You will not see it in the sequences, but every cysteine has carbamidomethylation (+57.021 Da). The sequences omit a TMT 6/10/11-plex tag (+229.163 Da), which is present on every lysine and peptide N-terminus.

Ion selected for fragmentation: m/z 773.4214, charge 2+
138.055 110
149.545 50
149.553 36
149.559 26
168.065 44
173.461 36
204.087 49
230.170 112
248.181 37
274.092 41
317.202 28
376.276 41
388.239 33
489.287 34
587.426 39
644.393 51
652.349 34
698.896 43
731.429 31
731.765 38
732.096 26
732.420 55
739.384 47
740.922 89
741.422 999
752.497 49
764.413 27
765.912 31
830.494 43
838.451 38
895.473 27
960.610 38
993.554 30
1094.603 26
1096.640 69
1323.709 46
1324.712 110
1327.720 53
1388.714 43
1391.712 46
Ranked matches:
* SATYSVGM(ox)QK [90%]
Theoretical neutral mass: 1544.8274 Da; Precursor mass error: +0.5 ppm; Bonds covered: 8 of 9; Measured neutral mass: 1544.828 Da; Order not fixed by the main ion series: M8-Q9
Ions assigned: {"intact tag": 230.170, "b1": 317.202, "y1": 376.276, "b2": 388.239, "b3": 489.287, "y4-CH4SO": 644.393, "b4": 652.349, "b5": 739.384, "prec-CH4SO++": 741.422, "prec-H2O++": 764.413, "y6-CH4SO": 830.494, "b6": 838.451, "b7": 895.473, "y7-CH4SO": 993.554, "y8-CH4SO": 1094.603}

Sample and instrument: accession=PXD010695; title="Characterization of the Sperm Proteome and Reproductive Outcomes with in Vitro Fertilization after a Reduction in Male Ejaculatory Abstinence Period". Taxon: Homo sapiens. Sample details: material: sperm from semen; clinical group: normal. Enzyme used for proteolysis: trypsin. Mass spectrometer Orbitrap Fusion, fragmentation HCD.